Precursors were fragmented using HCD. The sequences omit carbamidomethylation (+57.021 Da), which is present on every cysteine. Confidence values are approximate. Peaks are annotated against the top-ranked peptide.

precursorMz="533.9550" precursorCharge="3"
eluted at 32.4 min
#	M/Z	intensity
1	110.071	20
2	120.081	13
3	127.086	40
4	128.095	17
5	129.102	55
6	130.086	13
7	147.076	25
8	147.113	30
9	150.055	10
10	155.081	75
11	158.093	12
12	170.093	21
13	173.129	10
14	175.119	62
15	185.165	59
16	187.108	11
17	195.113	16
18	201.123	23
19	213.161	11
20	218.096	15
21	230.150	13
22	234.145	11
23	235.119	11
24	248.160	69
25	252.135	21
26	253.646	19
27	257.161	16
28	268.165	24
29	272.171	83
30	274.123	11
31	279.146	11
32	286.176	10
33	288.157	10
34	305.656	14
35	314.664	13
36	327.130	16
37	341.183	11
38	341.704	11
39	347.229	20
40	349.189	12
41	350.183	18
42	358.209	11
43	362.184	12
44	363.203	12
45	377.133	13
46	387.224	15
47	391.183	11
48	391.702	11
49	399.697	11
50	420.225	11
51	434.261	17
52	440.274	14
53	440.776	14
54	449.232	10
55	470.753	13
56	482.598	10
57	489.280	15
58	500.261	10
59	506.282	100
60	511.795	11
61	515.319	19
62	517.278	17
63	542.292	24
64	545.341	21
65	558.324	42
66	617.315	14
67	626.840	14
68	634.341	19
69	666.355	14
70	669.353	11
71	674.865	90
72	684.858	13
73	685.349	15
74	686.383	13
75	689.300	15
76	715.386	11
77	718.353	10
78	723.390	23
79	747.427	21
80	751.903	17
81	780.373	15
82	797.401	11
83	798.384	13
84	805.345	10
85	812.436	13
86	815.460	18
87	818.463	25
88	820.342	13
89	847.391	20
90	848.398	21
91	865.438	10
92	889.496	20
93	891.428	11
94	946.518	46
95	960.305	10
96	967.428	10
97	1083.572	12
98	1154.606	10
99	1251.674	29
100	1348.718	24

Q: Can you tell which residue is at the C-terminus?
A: R, that is, arginine.

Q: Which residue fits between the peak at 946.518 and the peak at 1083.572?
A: The spacing comes out at 137.054. That corresponds to histidine (H), residue mass 137.059.

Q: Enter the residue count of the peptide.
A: The peptide has 16 residues.

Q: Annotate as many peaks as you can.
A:
110.071  immonium H
127.086  a2
155.081  b2
158.093  y1-17
175.119  y1
195.113  internal PP
235.119  internal PH
252.135  b3
253.646  y4(2+)
272.171  y2
349.189  b4
363.203  internal PPPA
391.702  b9(2+)
482.598  y14(3+)
489.280  a6
500.261  internal PPPAH
506.282  y4
517.278  b6
542.292  y10(2+)
617.315  y5-17
634.341  y5
666.355  y13-17(2+)
674.865  y13(2+)
723.390  y14(2+)
747.427  y6
751.903  y15(2+)
818.463  y7
889.496  y8
946.518  y9
1083.572  y10
1154.606  y11
1251.674  y12
1348.718  y13

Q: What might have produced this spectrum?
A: PGPPPAHGAALQPHPR
Match confidence: high